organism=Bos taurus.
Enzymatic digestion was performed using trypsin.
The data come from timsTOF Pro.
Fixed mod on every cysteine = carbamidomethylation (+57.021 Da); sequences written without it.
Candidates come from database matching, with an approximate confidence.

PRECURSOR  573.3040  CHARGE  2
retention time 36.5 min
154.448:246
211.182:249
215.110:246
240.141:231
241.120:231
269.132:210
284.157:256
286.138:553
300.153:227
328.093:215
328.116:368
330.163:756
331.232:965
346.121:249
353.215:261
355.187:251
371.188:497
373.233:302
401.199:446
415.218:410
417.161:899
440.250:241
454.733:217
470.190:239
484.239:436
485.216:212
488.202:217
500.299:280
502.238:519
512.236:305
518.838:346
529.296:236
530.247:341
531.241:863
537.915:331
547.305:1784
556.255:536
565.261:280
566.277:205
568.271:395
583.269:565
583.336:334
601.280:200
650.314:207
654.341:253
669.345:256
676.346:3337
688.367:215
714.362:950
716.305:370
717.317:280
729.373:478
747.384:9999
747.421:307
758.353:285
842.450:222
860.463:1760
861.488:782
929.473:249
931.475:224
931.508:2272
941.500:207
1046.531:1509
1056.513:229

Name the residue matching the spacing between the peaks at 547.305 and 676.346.
With a residue mass of 129.043, glutamate (E) matches the gap of 129.041.

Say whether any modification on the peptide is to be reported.
No modifications to list.

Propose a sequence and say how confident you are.
VDAIAETDLAK (confident)

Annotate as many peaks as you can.
ion	m/z
y3	331.232
y5	547.305
y6	676.346
y7	747.384
y8	860.463
y9	931.508
y10	1046.531
b3	286.138
y5-H2O	529.296
y6-NH3^2	330.163
y7-H2O	729.373
y8-H2O	842.450
internal-DAI	300.153
internal-ETD	346.121
internal-DAIA	371.188
internal-TDLA	401.199
internal-IAET	415.218
internal-AETD	417.161

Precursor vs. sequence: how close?
Using the theoretical m/z of 573.3061, one obtains an error of -3.6 ppm.